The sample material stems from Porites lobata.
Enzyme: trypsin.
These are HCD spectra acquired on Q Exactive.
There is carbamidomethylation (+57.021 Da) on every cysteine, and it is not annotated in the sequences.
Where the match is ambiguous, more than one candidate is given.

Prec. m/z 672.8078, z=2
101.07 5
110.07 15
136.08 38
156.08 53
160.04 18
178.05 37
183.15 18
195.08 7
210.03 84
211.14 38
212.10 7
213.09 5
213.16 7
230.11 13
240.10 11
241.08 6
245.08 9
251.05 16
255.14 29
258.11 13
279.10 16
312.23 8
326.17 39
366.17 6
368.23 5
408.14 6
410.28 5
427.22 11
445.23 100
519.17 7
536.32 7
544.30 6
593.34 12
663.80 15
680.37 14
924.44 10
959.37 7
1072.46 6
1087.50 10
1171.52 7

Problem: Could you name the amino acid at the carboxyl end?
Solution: Histidine, symbol H.

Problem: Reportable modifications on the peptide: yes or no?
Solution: None.

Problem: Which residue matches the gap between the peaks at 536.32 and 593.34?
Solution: The residue matching the gap of 57.02 is glycine (G), residue mass 57.02.

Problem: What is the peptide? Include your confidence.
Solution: {"QEYDESGPAIVH": "confident"}

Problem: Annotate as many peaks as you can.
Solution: y1 at 156.08 | y2 at 255.14 | y3 at 368.23 | y5 at 536.32 | y6 at 593.34 | y7 at 680.37 | y9 at 924.44 | y10 at 1087.50 | b2 at 258.11 | b2-H2O at 240.10 | b2-NH3 at 241.08 | b4-NH3 at 519.17 | b9-H2O at 959.37 | b10-H2O at 1072.46 | b11-H2O at 1171.52 | a1 at 101.07 | a2 at 230.11 | precursor-H2O++ at 663.80 | int(EYD) at 408.14 | imm H at 110.07 | imm Y at 136.08